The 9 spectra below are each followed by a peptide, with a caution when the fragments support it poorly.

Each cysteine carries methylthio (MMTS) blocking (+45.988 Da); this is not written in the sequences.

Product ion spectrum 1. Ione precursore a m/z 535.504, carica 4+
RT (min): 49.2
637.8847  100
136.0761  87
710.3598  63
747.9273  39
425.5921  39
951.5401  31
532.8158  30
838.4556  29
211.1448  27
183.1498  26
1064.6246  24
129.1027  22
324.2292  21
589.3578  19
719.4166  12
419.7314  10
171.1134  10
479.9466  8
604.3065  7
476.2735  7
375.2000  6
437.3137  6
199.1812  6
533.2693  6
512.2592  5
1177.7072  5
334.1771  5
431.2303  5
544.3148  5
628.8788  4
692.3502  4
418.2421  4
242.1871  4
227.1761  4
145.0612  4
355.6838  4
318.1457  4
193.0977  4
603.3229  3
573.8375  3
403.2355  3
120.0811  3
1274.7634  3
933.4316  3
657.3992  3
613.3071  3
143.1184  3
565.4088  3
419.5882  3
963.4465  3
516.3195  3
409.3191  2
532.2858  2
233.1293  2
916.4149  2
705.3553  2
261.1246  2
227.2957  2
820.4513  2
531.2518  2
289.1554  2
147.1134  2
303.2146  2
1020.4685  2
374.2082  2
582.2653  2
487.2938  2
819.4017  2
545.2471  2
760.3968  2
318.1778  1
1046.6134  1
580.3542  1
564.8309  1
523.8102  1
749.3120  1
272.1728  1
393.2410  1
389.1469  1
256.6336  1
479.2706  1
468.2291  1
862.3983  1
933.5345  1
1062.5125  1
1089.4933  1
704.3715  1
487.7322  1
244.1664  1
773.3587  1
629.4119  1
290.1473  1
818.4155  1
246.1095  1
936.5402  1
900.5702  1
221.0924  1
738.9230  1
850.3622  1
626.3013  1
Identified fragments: 147.11 (y1 +K); 582.27 (y5); 710.36 (y6 +K); 355.68 (y6 2+); 838.46 (y7 +K); 419.73 (y7 2+); 951.54 (y8 +L); 476.27 (y8 2+); 145.06 (b2 +GS); 246.11 (b3 +T); 129.10 (y1-H2O); 431.23 (y4-CH4SO); 692.35 (y6-H2O); 820.45 (y7-H2O); 933.53 (y8-H2O); 120.08 (imm. F)
First choice: GSTSEAASFSEMLKKSNSM[Oxidation]K with an M+3 precursor
Match probability: 0.85
Chemical formula: C87H146N24O34S2 | Observed mass: 2137.987 Da (M+3 peak)

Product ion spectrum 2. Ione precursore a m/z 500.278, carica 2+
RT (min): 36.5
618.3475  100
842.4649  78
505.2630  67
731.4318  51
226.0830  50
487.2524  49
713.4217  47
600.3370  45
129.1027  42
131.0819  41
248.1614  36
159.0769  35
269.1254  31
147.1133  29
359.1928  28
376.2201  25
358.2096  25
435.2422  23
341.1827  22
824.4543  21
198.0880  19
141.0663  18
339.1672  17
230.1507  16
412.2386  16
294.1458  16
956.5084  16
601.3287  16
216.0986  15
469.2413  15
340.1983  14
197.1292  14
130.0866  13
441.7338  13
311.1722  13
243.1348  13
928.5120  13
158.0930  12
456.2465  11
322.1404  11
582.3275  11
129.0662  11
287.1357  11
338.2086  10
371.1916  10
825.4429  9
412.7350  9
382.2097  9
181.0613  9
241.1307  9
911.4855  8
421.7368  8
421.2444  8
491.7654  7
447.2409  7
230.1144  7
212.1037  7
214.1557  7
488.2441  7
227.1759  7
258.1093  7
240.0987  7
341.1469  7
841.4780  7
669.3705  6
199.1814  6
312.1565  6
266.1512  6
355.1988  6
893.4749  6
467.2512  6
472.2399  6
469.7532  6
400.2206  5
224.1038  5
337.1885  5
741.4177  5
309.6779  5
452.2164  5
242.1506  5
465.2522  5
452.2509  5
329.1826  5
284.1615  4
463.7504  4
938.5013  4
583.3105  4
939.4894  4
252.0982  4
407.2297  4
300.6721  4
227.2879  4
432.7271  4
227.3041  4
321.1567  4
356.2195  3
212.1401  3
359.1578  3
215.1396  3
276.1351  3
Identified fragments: 147.11 (y1 +K); 230.15 (y2 +T[Dehydrated]); 358.21 (y3 +Q); 487.25 (y4 +E); 600.34 (y5 +L); 300.67 (y5 2+); 713.42 (y6 +L); 841.48 (y7 +Q); 421.24 (y7 2+); 928.51 (y8 +S); 159.08 (b2 +AS); 287.14 (b3 +Q); 400.22 (b4 +L); 129.10 (y1-H2O); 130.09 (y1-NH3); 212.14 (y2-H2O); 340.20 (y3-H2O); 341.18 (y3-NH3); 469.24 (y4-H2O); 582.33 (y5-H2O); 583.31 (y5-NH3); 824.45 (y7-NH3); 412.24 (y7-H2O 2+); 412.74 (y7-NH3 2+); 911.49 (y8-NH3); 456.25 (y8-NH3 2+); 141.07 (b2-H2O); 269.13 (b3-H2O); 382.21 (b4-H2O); 131.08 (a2); 491.77 (precursor-NH3 2+); 311.17 (int SQL-H2O); 329.18 (int SQL); 338.21 (int LLE-H2O); 341.15 (int EQT[Dehydrated]); 356.22 (int LLE); 371.19 (int LEQ)
First choice: ASQLLEQT[Dehydrated]K
Match probability: 0.60
Runners-up: ASQLLE[Dehydrated]QTK - 0.25
Positional isomers that this scan does not fully resolve.
Observed mass: 998.541 Da

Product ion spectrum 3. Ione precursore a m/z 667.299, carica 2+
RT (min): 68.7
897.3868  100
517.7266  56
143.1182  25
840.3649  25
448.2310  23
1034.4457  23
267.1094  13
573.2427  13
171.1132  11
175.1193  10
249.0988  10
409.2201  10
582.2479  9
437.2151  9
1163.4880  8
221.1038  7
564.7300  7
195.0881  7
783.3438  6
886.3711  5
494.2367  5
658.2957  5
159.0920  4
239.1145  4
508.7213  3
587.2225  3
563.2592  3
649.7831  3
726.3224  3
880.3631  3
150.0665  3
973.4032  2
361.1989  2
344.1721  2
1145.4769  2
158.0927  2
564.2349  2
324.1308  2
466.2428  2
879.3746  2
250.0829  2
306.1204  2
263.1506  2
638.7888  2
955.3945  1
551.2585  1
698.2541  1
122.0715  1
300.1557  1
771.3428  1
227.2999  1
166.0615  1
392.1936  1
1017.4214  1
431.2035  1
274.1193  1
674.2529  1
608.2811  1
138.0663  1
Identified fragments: 175.12 (y1 +R); 361.20 (y2 +W); 448.23 (y3 +S); 563.26 (y4 +D); 726.32 (y5 +Y); 783.34 (y6 +G); 840.36 (y7 +G); 897.39 (y8 +G); 1034.45 (y9 +H); 517.73 (y9 2+); 1163.49 (y10 +E); 582.25 (y10 2+); 638.79 (y11 2+ +I); 171.11 (b2 +GI); 300.16 (b3 +E); 437.22 (b4 +H); 494.24 (b5 +G); 551.26 (b6 +G); 608.28 (b7 +G); 771.34 (b8 +Y); 886.37 (b9 +D); 973.40 (b10 +S); 158.09 (y1-NH3); 344.17 (y2-NH3); 431.20 (y3-NH3); 879.37 (y8-H2O); 880.36 (y8-NH3); 1017.42 (y9-NH3); 508.72 (y9-H2O 2+); 1145.48 (y10-H2O); 573.24 (y10-H2O 2+); 955.39 (b10-H2O); 143.12 (a2); 409.22 (a4); 466.24 (a5); 658.30 (precursor-H2O 2+); 195.09 (int HG); 239.11 (int EH-CO); 249.10 (int EH-H2O); 267.11 (int EH); 274.12 (int SW); 306.12 (int EHG-H2O); 324.13 (int EHG); 159.09 (imm. W)
First choice: GIEHGGGYDSWR
Match probability: 0.99
Chemical formula: C58H80N18O19 | Observed mass: 1332.583 Da | Cleavage: one end was not made by the enzyme

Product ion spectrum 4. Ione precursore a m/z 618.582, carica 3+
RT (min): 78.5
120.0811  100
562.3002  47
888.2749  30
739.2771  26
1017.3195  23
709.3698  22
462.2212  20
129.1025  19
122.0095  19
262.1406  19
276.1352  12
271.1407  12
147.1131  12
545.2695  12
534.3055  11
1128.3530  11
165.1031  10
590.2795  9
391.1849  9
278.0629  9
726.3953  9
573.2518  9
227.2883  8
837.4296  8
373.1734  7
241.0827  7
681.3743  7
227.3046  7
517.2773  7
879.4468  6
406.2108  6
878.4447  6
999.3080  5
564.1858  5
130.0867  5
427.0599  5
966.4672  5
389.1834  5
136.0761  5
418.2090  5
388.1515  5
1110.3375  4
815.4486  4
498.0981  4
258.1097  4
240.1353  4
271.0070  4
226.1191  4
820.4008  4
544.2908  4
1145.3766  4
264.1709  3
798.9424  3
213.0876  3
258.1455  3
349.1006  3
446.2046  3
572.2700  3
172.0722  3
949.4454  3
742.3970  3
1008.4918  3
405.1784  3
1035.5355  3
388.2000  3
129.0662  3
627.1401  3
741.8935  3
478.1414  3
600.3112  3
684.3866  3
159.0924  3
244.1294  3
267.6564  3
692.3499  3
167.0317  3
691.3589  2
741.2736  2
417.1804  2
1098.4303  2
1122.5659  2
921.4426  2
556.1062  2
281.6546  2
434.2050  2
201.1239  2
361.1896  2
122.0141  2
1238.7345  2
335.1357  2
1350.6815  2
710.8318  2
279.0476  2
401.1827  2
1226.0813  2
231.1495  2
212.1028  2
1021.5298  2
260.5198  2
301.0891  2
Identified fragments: 147.11 (y1 +K); 262.14 (y2 +D); 391.18 (y3 +E); 462.22 (y4 +A); 590.28 (y5 +Q); 739.28 (y6 +C); 888.27 (y7 +C); 1017.32 (y8 +E); 1145.38 (y9 +Q); 406.21 (b3 +KYN); 562.30 (b5 +GV); 281.65 (b5 2+); 709.37 (b6 +F); 837.43 (b7 +Q); 966.47 (b8 +E); 129.10 (y1-H2O); 130.09 (y1-NH3); 244.13 (y2-H2O); 373.17 (y3-H2O); 572.27 (y5-H2O); 573.25 (y5-NH3); 999.31 (y8-H2O); 1128.35 (y9-NH3); 564.19 (y9-H2O 2+); 388.20 (b3-H2O); 389.18 (b3-NH3); 446.20 (b4-NH3); 544.29 (b5-H2O); 545.27 (b5-NH3); 691.36 (b6-H2O); 820.40 (b7-NH3); 949.45 (b8-NH3); 264.17 (a2); 534.31 (a5); 681.37 (a6); 172.07 (int NG); 258.11 (int QE); 271.14 (int NGV); 276.14 (int FQ); 278.06 (int CQ); 279.05 (int EC); 335.14 (int YNG); 349.10 (int CQA); 405.18 (int FQE); 418.21 (int NGVF); 427.06 (int CCQ); 434.21 (int YNGV); 478.14 (int CQAE); 498.10 (int CCQA); 556.11 (int QECC); 120.08 (imm. F); 136.08 (imm. Y)
First choice: KYNGVFQECCQAEDK
Match probability: 0.99
Chemical formula: C76H116N20O26S4 | Observed mass: 1852.724 Da | Cleavage: one end was not made by the enzyme

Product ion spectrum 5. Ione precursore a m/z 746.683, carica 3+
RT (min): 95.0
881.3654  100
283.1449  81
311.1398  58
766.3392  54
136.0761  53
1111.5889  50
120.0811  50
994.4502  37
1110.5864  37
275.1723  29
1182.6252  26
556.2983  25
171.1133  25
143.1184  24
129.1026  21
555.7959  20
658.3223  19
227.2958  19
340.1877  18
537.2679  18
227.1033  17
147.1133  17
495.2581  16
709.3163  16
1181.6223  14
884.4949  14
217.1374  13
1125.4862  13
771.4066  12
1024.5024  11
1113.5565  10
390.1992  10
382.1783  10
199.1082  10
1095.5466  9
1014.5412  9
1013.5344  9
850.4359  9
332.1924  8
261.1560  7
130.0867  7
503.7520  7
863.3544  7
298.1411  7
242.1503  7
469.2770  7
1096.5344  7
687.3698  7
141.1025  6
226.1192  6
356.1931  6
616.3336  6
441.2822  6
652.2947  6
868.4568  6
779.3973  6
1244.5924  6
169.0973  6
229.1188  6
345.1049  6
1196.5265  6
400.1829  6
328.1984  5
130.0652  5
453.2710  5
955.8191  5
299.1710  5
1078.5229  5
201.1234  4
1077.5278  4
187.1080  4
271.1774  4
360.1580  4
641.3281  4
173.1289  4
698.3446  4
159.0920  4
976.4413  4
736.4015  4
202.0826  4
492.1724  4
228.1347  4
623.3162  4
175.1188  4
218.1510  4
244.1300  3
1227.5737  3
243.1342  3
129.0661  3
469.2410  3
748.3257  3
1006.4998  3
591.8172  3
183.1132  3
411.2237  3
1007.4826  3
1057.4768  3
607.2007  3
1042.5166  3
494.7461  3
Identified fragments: 147.11 (y1 +K); 218.15 (y2 +A); 275.17 (y3 +G); 390.20 (y4 +D); 537.27 (y5 +F); 652.29 (y6 +D); 709.32 (y7 +G); 766.34 (y8 +G); 881.37 (y9 +D); 994.45 (y10 +I); 1125.49 (y11 +M); 1196.53 (y12 +A); 171.11 (b2 +GL); 242.15 (b3 +A); 299.17 (b4 +G); 356.19 (b5 +G); 469.28 (b6 +L); 641.33 (b8 +N[Deamidated]G); 868.46 (b10 +LN); 1042.52 (b12 +SS); 1113.56 (b13 +A); 1244.59 (b14 +M); 129.10 (y1-H2O); 130.09 (y1-NH3); 201.12 (y2-NH3); 748.33 (y8-H2O); 863.35 (y9-H2O); 976.44 (y10-H2O); 623.32 (b8-H2O); 736.40 (b9-H2O); 850.44 (b10-H2O); 1024.50 (b12-H2O); 1095.55 (b13-H2O); 1096.53 (b13-NH3); 1227.57 (b14-NH3); 143.12 (a2); 271.18 (a4); 328.20 (a5); 441.28 (a6); 129.07 (int AG); 202.08 (int NS); 228.13 (int LN); 229.12 (int LN[Deamidated]); 345.10 (int DGGD); 360.16 (int MID); 400.18 (int N[Deamidated]GLN); 120.08 (imm. F)
First choice: GLAGGLN[Deamidated]GLNSSAMIDGGDFDGAK
Match probability: 0.95
Chemical formula: C93H148N26O36S | Observed mass: 2237.027 Da

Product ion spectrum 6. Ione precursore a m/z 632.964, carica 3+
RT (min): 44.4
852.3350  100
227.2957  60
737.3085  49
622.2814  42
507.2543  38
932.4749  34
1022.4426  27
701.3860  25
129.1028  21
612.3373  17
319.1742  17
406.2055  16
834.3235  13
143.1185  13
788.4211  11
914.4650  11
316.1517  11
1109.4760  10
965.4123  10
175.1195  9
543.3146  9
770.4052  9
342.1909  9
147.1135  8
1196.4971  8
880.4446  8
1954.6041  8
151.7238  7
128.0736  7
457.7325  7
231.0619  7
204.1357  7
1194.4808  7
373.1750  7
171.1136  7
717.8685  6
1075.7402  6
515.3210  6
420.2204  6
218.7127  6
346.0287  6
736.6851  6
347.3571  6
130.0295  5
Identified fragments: 175.12 (y1 +R); 319.17 (y3 +GS); 406.21 (y4 +S); 507.25 (y5 +T); 622.28 (y6 +D); 737.31 (y7 +D); 852.34 (y8 +D); 965.41 (y9 +L); 1022.44 (y10 +G); 1109.48 (y11 +S); 1196.50 (y12 +S); 543.31 (b5); 701.39 (b7 +SA); 788.42 (b8 +S); 932.47 (b10 +SG); 834.32 (y8-H2O); 612.34 (b6-H2O); 342.19 (b7-H2O 2+); 770.41 (b8-H2O); 914.47 (b10-H2O); 457.73 (b10-H2O 2+); 515.32 (a5); 143.12 (int GL-CO); 171.11 (int GL); 231.06 (int DD); 316.15 (int ISD); 373.18 (int DVSA)
First choice: KISDVSASSGLDDDTSGSR
Match probability: 0.99
Chemical formula: C74H125N23O35 | Observed mass: 1895.870 Da | Cleavage: one end was not made by the enzyme

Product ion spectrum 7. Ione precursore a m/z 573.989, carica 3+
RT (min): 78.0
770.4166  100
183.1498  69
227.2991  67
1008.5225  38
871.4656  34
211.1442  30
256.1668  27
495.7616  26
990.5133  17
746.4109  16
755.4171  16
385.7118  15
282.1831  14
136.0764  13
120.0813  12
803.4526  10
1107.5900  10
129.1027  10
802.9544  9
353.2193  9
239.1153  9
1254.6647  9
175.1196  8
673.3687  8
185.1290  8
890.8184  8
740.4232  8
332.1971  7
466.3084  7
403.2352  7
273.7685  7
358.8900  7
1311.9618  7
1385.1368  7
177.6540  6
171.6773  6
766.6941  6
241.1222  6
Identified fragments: 175.12 (y1 +R); 673.37 (y6); 770.42 (y7 +P); 385.71 (y7 2+); 871.47 (y8 +T); 1008.52 (y9 +H); 1107.59 (y10 +V); 1254.66 (y11 +F); 755.42 (y14 2+ +AAL); 211.14 (b2 +PL); 282.18 (b3 +A); 353.22 (b4 +A); 466.31 (b5 +L); 990.51 (y9-H2O); 495.76 (y9-H2O 2+); 746.41 (y14-H2O 2+); 802.95 (y15-H2O 2+); 803.45 (y15-NH3 2+); 183.15 (a2); 185.13 (int LA); 239.12 (int HT); 256.17 (int LAA); 332.20 (int ALF); 403.24 (int AALF); 120.08 (imm. F)
First choice: PLAALFVHTPAGELQR
Match probability: 0.90
Chemical formula: C79H126N22O21 | Observed mass: 1718.945 Da

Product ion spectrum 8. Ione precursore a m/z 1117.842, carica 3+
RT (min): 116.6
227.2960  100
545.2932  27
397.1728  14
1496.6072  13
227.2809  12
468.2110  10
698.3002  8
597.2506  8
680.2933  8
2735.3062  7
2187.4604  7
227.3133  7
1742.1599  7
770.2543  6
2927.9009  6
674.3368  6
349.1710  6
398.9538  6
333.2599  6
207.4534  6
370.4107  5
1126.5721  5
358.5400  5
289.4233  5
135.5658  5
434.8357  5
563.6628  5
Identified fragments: 349.17 (y3 +SDK); 545.29 (y5 +PV); 674.34 (y6 +E); 1496.61 (y14); 397.17 (b4); 468.21 (b5 +A); 597.25 (b6 +E); 698.30 (b7 +T); 680.29 (b7-H2O)
First choice: IN[Ammonia-loss]ADAETLEVANKFDQIGDDDSGEFEPVSDK
Match probability: 0.35
Observed mass: 3350.504 Da

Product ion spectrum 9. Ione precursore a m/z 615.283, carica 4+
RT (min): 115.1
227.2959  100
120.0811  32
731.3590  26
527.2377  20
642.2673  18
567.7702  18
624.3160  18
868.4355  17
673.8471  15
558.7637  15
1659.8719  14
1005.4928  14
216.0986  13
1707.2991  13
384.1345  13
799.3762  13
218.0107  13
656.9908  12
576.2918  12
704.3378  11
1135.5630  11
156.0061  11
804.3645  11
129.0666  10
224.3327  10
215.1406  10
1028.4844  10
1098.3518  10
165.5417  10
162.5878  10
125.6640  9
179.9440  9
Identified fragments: 527.24 (y4); 642.27 (y5 +D); 868.44 (y7 +II); 1005.49 (y8 +H); 567.77 (y9 2+ +E); 624.32 (y10 2+ +I); 673.85 (y11 2+ +V); 731.36 (y12 2+ +D); 656.99 (y17 3+); 558.76 (y9-H2O 2+); 216.10 (a2); 129.07 (int GA); 384.13 (int DMH); 120.08 (imm. F)
First choice: NEDMHIEGADVIEHIIDH[Oxidation]FHA
Match probability: 0.20
Runners-up: NEDMHIEGADVIEHIIDHFH[Oxidation]A - 0.20
Positional isomers that this scan does not fully resolve.
Observed mass: 2457.103 Da

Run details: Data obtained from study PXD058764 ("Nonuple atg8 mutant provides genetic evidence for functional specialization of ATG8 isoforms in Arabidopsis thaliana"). The sample was obtained from Arabidopsis thaliana. Conditions of this sample: strain: Col-0; material: seedlings, 7-day-old; extract: streptavidin pull-down of biotinylated proteins, on-bead trypsin digest. The protease here was trypsin. Spectra from Orbitrap Exploris 480, fragmentation method HCD.